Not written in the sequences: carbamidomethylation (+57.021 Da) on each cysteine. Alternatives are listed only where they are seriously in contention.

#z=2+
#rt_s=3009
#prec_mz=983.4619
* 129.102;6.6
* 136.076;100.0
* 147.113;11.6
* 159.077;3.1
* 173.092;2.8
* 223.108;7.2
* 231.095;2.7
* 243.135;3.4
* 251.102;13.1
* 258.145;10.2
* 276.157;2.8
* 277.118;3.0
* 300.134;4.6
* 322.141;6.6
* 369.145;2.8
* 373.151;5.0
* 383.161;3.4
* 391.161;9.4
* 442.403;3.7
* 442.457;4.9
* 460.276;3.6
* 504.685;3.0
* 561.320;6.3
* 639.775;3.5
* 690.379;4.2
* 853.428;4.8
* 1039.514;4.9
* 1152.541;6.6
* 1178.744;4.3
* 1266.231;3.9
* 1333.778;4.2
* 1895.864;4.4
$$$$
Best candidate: TGYSYLENGQYETAIEK
Est. probability: 99%
Mods: none; Chemical formula: C87H128N20O32; Calculated mass: 1964.9004 Da; Bonds covered: 9 of 16; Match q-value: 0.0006; Protein: Tetratricopeptide repeat protein (HMPREF9195_01584, A0AA87NQ19); Position in protein: 673-689; Neutral mass: 1964.909 Da; Order not shown by the fragments: T1-G2, S4-E7, N8-Q10, A14-I15
Peak labels: 129.10 y1-H2O+, 136.08 immonium Y, 147.11 y1+, 159.08 b2+, 173.09 internal TA, 223.11 internal YS-CO, 243.14 internal LE, 251.10 internal YS, 258.15 y2-H2O+, 276.16 y2+, 322.14 b3+, 391.16 b4-H2O+, 460.28 y4+, 561.32 y5+, 690.38 y6+, 853.43 y7+, 1152.54 y10+

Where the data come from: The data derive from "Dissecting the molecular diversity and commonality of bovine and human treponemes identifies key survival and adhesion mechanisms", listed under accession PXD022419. The sample: organism: Treponema sp. T19; material: cell pellet. The proteins underwent trypsin digestion. Recorded on Q Exactive.